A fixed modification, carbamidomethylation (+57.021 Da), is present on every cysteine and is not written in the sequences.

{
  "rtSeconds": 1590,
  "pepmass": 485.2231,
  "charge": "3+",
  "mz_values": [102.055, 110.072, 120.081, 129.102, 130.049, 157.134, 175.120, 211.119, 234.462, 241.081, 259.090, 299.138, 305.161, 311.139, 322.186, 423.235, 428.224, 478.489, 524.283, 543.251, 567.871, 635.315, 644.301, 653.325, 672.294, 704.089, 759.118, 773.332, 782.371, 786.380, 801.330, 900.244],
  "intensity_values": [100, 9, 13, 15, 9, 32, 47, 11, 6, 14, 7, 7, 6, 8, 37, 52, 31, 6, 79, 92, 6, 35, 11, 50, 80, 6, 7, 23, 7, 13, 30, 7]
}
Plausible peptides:
1. ARAEDEEETTFR: 99%
Precursor mass error: -0.4 ppm
Backbone bonds with an ion: 8 of 11
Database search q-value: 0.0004
Protein match: Small integral membrane protein 24 (SMIM24, O75264)
Protein's organism: Homo sapiens
Annotation: 175.12 y1; 322.19 y2; 423.24 y3; 524.28 y4; 653.33 y5; 782.37 y6; 428.22 b4; 543.25 b5; 672.29 b6; 801.33 b7; 305.16 y2-NH3; 635.32 y5-H2O; 211.12 b2-NH3; 644.30 a6; 241.08 int(EE-H2O); 259.09 int(EE); 102.06 immonium E; 120.08 immonium F

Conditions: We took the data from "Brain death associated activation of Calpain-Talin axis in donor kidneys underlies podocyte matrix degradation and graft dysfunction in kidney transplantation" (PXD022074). The sample analysed here came from Homo sapiens. Experimental condition: run type: fraction series; material: kidney cortex biopsy, pooled; fraction: gel slice 21. Digestion: trypsin. Acquisition instrument: Q Exactive HF.